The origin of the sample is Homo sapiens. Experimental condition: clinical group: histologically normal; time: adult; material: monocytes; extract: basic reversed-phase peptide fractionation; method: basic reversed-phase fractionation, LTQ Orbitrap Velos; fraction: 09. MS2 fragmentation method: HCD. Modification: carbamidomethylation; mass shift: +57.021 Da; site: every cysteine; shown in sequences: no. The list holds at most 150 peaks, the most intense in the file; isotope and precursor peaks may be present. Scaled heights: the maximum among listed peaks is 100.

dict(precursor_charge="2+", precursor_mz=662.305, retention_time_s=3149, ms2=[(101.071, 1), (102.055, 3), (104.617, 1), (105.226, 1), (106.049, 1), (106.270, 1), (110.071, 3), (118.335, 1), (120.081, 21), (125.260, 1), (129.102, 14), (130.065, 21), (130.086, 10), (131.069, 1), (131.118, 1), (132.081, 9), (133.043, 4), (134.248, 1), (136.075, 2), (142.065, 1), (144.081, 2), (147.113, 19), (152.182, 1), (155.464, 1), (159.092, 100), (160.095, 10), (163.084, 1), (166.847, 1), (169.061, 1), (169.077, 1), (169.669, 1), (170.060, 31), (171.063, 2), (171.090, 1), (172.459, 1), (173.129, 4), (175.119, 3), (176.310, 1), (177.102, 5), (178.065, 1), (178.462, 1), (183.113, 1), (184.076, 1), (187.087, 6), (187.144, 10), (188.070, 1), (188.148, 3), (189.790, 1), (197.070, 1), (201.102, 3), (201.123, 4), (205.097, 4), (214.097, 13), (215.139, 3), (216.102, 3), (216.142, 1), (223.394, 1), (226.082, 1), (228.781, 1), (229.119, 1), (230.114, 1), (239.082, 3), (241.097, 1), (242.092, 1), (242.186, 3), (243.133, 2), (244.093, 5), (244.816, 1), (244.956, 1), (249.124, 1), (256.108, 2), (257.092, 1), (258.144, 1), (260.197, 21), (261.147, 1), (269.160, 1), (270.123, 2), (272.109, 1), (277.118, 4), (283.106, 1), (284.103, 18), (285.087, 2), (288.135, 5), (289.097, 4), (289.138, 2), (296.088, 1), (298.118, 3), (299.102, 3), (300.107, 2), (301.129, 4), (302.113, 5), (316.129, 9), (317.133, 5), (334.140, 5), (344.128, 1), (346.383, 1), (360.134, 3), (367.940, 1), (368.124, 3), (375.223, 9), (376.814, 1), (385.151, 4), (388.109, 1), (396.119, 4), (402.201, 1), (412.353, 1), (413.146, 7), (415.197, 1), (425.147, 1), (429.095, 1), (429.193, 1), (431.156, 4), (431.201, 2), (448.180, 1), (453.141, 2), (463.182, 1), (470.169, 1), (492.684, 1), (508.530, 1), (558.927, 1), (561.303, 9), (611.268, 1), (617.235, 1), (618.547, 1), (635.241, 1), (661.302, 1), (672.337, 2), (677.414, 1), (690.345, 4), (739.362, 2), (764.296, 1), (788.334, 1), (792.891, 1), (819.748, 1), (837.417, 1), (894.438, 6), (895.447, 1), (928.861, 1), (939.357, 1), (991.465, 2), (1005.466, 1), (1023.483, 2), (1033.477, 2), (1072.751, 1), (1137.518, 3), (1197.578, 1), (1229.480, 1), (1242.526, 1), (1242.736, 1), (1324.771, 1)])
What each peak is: y1 at 147.113, y2 at 260.197, y3 at 375.223, y4 at 561.303, y5 at 690.345, y6 at 837.417, y7 at 894.438, y8 at 1023.483, y9 at 1137.518, b2 at 301.129, y1-H2O at 129.102, y1-NH3 at 130.086, y2-H2O at 242.186, y5-H2O at 672.337, y8-H2O at 1005.466, b2-NH3 at 284.103, b3-NH3 at 413.146, b4-NH3 at 470.169, b5-NH3 at 617.235, internal GF-CO at 177.102, internal DL-CO at 201.123, internal GF at 205.097, internal NE-H2O at 226.082, internal DL at 229.119, internal NE at 244.093, internal FE-CO at 249.124, internal FE at 277.118, internal EW-CO at 288.135, internal EW-H2O at 298.118, internal WD at 302.113, internal EW at 316.129, internal EGF at 334.140, internal WDL at 415.197, internal EWD at 431.156, internal NEGF at 448.180, internal EGFE at 463.182, E immonium at 102.055, F immonium at 120.081, W immonium at 159.092, W immonium+i at 160.095, internal EW-CO+i at 289.138, y7+i at 895.447
Shortlist:
1. WNEGFEWDLK [almost certain]
Matched intensity: 58%
Bond coverage: 9 of 9
Protein: Dysferlin (DYSF, O75923)
Protein positions: 46-55
Measured neutral mass: 1322.595 Da
Residues the ladder does not order: none